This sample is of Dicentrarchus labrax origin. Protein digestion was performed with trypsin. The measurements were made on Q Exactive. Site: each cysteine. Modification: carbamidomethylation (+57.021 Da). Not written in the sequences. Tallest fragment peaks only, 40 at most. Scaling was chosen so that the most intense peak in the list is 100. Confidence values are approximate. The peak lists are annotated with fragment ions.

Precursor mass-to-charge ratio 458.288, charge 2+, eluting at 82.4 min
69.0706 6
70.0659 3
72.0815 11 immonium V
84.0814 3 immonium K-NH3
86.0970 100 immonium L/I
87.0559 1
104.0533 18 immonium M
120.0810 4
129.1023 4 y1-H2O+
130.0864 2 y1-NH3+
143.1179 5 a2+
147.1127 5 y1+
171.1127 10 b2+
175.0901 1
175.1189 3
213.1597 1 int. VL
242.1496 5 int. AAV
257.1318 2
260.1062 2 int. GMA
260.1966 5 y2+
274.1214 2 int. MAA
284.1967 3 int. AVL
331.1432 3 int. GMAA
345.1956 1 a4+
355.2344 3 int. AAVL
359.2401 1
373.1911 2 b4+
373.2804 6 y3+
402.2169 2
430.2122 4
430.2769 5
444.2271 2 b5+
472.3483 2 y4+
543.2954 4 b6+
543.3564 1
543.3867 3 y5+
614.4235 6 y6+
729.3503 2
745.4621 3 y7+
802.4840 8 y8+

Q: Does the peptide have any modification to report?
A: The answer is no.

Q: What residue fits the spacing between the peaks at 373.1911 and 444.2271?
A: Taking the difference yields 71.0360, in agreement with alanine (A), residue mass 71.0371.

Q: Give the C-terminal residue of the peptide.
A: K = lysine.

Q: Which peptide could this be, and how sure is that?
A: IGMAAVLLK (99%)